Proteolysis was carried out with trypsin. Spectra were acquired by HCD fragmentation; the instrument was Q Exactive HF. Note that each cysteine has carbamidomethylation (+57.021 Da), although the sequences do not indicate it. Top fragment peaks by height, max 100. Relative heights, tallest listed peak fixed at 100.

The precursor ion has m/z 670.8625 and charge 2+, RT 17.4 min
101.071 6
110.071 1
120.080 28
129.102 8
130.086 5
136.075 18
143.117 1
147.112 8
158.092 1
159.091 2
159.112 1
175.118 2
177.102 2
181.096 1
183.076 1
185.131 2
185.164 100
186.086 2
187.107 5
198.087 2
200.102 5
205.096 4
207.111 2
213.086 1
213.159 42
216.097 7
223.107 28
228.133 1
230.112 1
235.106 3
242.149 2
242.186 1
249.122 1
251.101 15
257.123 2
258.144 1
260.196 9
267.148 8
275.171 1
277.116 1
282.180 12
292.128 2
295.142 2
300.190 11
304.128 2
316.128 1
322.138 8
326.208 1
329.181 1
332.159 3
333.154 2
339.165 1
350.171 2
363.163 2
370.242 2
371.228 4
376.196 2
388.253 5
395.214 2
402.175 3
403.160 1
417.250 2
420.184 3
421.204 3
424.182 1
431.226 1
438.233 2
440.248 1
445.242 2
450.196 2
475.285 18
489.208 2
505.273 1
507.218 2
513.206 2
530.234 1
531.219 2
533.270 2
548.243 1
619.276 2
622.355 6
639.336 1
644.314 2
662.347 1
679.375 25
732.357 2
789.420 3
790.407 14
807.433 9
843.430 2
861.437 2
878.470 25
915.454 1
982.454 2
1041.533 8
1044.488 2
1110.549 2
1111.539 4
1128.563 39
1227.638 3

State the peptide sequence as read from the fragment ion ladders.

At charge 2+, a precursor m/z of 670.8625 gives a neutral mass of 1339.710 Da.

y-ion ladder, read starting at the C-terminus, from H2O plus a proton (19.018):
y1 147.112: +128.094 = K
y2 260.196: +113.084 = L/I
y3 388.253: +128.057 = Q
y4 475.285: +87.032 = S
y5 622.355: +147.070 = F
y6 679.375: +57.020 = G
y7 807.433: +128.058 = Q
y8 878.470: +71.037 = A
y9 1041.533: +163.063 = Y
y10 1128.563: +87.030 = S
y11 1227.638: +99.075 = V
Subtracting the last y ion from MH+: 113.08 = L/I

b fragments, read from the N-terminus, starting with one proton (1.007):
b2 213.159: +212.152 = a gap that fits L/I + V (order open)
b3 300.190: +87.031 = S
b 662.347: +362.157 = an unresolved gap

Answer: the peptide is IVSYAQGFSQLK, with calculated mass 1339.714 Da. Telling L from I takes more than these masses.

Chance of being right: 0.99
Peak annotations: 185.164 a2, 213.159 b2, 1128.563 y10, 223.107 int. SY-CO, 120.080 imm F, 679.375 y6, 878.470 y8, 136.075 imm Y, 475.285 y4, 251.101 int. SY, 790.407 y7-NH3, 282.180 b3-H2O, 300.190 b3, 807.433 y7, 260.196 y2, 322.138 int. SYA, 1041.533 y9, 147.112 y1, 129.102 y1-H2O, 216.097 int. SQ, 101.071 imm Q, 622.355 y5, 187.107 int. VS, 130.086 y1-NH3, 200.102 int. AQ, 388.253 y3, 205.096 int. GF, 371.228 y3-NH3, 1111.539 y10-NH3, 235.106 int. YA, 789.420 y7-H2O, 420.184 int. YAQG, 1227.638 y11, 332.159 int. VSY-H2O, 421.204 int. VSYA, 257.123 int. AQG, 207.111 int. YA-CO, 177.102 int. GF-CO, 370.242 y3-H2O, 363.163 int. YAQ, 1110.549 y10-H2O, 333.154 int. QGF, 450.196 int. SYAQ, 292.128 int. GFS, 395.214 y7-H2O(2+), 198.087 int. SQ-H2O, 350.171 int. VSY, 186.086 int. QG, 861.437 y8-NH3, 445.242 b4-H2O, 242.149 int. QL, 304.128 int. SYA-H2O, 662.347 b6, 242.186 y2-H2O, 329.181 int. SQL, 159.112 int. VS-CO, 431.226 y8-NH3(2+), 158.092 int. QG-CO